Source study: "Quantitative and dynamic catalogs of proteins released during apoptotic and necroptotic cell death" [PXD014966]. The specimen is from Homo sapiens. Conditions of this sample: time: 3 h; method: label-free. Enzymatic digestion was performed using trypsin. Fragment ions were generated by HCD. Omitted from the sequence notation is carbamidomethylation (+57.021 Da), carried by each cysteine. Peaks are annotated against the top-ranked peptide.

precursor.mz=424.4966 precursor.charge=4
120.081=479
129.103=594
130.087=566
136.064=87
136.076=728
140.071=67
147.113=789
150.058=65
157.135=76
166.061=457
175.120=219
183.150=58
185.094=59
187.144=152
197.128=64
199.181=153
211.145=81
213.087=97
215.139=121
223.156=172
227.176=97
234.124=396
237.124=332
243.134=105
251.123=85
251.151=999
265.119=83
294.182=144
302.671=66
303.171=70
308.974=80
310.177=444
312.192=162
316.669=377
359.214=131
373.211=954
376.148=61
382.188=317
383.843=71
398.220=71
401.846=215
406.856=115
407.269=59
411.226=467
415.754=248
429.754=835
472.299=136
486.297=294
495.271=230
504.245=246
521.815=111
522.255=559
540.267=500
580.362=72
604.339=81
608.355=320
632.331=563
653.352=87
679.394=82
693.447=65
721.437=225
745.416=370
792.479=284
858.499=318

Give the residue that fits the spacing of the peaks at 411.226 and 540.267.
The gap amounts to 129.041; the matching residue is glutamate (E) at residue mass 129.043.

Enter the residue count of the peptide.
The peptide has 14 residues.

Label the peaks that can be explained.
120.081 -> immonium F | 129.103 -> y1-H2O | 130.087 -> y1-NH3 | 136.076 -> immonium Y | 147.113 -> y1 | 199.181 -> int(IL-CO) | 215.139 -> int(LE-CO) | 223.156 -> a2 | 227.176 -> int(IL) | 237.124 -> int(TY-CO) | 243.134 -> int(LE) | 251.151 -> b2 | 265.119 -> int(TY) | 310.177 -> y2 | 316.669 -> b5++ | 373.211 -> b6++ | 382.188 -> int(HPF) | 398.220 -> int(FHI) | 411.226 -> y3 | 429.754 -> b7++ | 486.297 -> b8++ | 495.271 -> b4 | 521.815 -> b9++ | 522.255 -> y4-H2O | 540.267 -> y4 | 604.339 -> a5 | 608.355 -> int(PFHIL) | 632.331 -> b5 | 653.352 -> y5 | 721.437 -> int(PFHILI) | 745.416 -> b6 | 858.499 -> b7

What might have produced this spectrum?
IHPFHILIALETYK
Reliability: 99%
Other possibilities: none close

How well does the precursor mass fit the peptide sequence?
Against the calculated m/z of 424.4962, the error is +1.0 ppm.

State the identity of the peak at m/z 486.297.
That's b8++ at m/z 486.297, in other words the first 8 residues (IHPFHILI), charge 2+.

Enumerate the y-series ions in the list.
y1, y2, y3, y4 and y5.

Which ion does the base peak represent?
The ion b2 gives the peak at m/z 251.151; it corresponds to the first 2 residues (IH), charge 1+.